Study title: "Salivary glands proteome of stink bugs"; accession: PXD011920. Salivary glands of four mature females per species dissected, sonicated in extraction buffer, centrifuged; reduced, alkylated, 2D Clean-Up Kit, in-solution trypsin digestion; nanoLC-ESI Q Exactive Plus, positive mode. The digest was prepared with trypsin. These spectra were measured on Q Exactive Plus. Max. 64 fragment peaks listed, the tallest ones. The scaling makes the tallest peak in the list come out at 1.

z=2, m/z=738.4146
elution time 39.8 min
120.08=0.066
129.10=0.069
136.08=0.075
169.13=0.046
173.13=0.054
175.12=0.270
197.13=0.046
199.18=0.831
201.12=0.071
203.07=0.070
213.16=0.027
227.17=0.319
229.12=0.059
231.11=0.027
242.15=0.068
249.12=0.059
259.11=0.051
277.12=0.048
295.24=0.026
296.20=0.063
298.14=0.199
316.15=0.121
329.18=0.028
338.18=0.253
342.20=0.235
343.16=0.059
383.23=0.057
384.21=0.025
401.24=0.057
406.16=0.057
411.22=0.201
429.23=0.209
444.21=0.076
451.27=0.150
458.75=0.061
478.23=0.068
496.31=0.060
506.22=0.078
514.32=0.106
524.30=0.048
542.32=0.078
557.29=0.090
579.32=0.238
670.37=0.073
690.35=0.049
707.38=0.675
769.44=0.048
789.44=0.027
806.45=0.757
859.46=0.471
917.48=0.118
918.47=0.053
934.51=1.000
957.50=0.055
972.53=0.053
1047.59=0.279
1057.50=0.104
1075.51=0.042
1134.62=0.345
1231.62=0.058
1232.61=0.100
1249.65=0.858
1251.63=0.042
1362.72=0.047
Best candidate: LLDSLQVQQLYR [0.99]
Mass error: +0.2 ppm
Explained intensity: 77%
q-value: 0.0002
Residues whose order the peaks leave open: none
Annotation: {"136.08": "imm Y", "173.13": "internal-SL-CO", "175.12": "y1", "199.18": "a2", "201.12": "internal-SL", "203.07": "internal-DS", "227.17": "b2", "229.12": "internal-LD", "242.15": "internal-LQ", "329.18": "internal-SLQ", "338.18": "y2", "342.20": "b3", "401.24": "a4", "411.22": "b4-H2O", "429.23": "b4", "444.21": "internal-DSLQ", "451.27": "y3", "514.32": "a5", "524.30": "y8++", "542.32": "b5", "579.32": "y4", "670.37": "b6", "690.35": "y5-NH3", "707.38": "y5", "769.44": "b7", "806.45": "y6", "917.48": "y7-NH3", "934.51": "y7", "1047.59": "y8", "1134.62": "y9", "1232.61": "y10-NH3", "1249.65": "y10"}